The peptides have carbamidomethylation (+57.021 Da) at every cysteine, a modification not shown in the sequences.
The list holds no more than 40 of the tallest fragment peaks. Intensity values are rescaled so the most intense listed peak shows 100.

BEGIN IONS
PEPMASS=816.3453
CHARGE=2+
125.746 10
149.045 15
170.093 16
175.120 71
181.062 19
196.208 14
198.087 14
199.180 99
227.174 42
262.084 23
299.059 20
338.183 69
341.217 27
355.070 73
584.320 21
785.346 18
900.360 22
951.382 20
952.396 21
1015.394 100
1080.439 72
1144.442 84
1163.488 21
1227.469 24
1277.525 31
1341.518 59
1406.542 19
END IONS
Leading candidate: ILNM[Oxidation]EDDM[Oxidation]NWYR, probability 0.99
Modified residues: oxidation on M4 and oxidation on M8
Chemical formula: C69H102N18O24S2
Mass error: +0.3 ppm
Share of listed intensity explained: 69%
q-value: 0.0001
Measured neutral mass: 1630.676 Da
Peak labels:
175.120 y1+
199.180 a2+
227.174 b2+
262.084 NM[Oxidation] internal
338.183 y2+
341.217 b3+
785.346 y5+
900.360 y6+
1015.394 y7+
1080.439 y8-CH4SO+
1144.442 y8+
1227.469 y9-CH4SO+
1341.518 y10-CH4SO+

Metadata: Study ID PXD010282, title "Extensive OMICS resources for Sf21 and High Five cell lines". The study covers Spodoptera frugiperda and Trichoplusia ni. Conditions of this sample: strain: High Five; material: cells; extract: tryptic peptides, high pH reversed-phase prefractionated; method: MaxQuant Andromeda peak list, HCD FTMS. Digested with trypsin. Peaks come from MaxQuant's processed lists, in which most multiply charged fragments are given as 1+.